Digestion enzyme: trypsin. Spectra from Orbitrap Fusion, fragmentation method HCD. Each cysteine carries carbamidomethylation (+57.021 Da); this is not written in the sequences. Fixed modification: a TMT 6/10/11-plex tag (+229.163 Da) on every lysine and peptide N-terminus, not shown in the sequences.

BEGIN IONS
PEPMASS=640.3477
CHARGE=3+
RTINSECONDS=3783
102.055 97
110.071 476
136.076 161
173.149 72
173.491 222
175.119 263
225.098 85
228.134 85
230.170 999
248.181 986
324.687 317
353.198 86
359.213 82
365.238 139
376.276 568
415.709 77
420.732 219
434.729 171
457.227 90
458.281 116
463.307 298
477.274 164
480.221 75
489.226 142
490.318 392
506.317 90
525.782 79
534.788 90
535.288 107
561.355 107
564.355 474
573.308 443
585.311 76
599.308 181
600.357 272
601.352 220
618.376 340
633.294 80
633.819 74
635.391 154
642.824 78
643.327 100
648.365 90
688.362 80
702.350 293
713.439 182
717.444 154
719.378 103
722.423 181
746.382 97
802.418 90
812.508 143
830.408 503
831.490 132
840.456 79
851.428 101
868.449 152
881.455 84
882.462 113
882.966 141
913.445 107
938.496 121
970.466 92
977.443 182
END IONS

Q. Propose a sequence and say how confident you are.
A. RFDGYISESATSK
Conf.: very high, 99%

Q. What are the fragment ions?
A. 102.055 (Imm-E), 136.076 (Imm-Y), 230.170 (whole tag), 324.687 (b3^2), 353.198 (b4^2), 376.276 (y1), 434.729 (b5^2), 463.307 (y2), 525.782 (b7-H2O^2), 534.788 (b7^2), 535.288 (b7^2+i), 564.355 (y3), 599.308 (b8^2), 633.819 (b9-H2O^2), 635.391 (y4), 642.824 (b9^2), 643.327 (b9^2+i), 648.365 (b3), 688.362 (b4-NH3), 722.423 (y5), 840.456 (a5), 851.428 (b5-NH3), 868.449 (b5), 938.496 (y7)
Likely co-fragmented peptide: EVDEQM[+15.9949]LNVQNK, 3+, precursor 641.01. Ions: 458.281 (b2), 490.318 (y2), 573.308 (b3), 618.376 (y3), 702.350 (b4), 717.444 (y4), 830.408 (b5), 831.490 (y5), 977.443 (b6)